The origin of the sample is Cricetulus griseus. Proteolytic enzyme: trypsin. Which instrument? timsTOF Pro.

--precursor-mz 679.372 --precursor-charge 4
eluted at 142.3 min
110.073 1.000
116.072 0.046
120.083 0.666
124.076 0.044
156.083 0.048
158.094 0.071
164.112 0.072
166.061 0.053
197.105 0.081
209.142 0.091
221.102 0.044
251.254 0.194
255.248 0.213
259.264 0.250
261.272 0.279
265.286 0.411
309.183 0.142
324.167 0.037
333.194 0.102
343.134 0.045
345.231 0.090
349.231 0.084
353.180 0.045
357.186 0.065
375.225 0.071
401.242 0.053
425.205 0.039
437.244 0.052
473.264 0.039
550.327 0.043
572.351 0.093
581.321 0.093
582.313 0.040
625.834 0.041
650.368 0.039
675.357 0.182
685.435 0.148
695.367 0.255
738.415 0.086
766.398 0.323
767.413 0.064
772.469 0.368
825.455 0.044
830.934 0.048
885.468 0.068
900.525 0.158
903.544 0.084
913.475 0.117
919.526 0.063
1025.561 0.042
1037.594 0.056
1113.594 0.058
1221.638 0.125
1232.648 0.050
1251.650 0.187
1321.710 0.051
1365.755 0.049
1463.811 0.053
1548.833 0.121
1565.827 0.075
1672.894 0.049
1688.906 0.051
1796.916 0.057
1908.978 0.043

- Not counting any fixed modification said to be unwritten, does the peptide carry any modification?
  Yes, the following: a TMTpro tag on the N-terminus.

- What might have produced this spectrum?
  (tmtpro)-FENAFLSHVISQHQSLLGNIR
ID confidence: 0.99
Competing matches: n/a

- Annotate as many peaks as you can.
  Imm-H 110.073
Imm-F 120.083
y1-NH3 158.094
int. SHV 324.167
y5 572.351
b2 581.321
b8 2+ 625.834
y17 3+ 650.368
b9 2+ 675.357
y6 685.435
b3 695.367
a4 738.415
b4 766.398
y7 772.469
b12-NH3 2+ 830.934
y8 900.525
b5 913.475
y9 1037.594
b7 1113.594
b8-H2O 1232.648
y12 1365.755
y15 1688.906
b13-H2O 1796.916

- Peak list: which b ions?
  b2, b3, b4, b5, b7, b8 and b9.

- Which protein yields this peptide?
  ATP synthase subunit alpha (Atp5f1a, A0A061ICE4), residues 507 to 527; the same sequence is also encoded elsewhere (other genes: 1).

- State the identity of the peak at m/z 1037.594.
  m/z 1037.594 is labelled y9, which refers to the last 9 residues (HQSLLGNIR), charge 1+.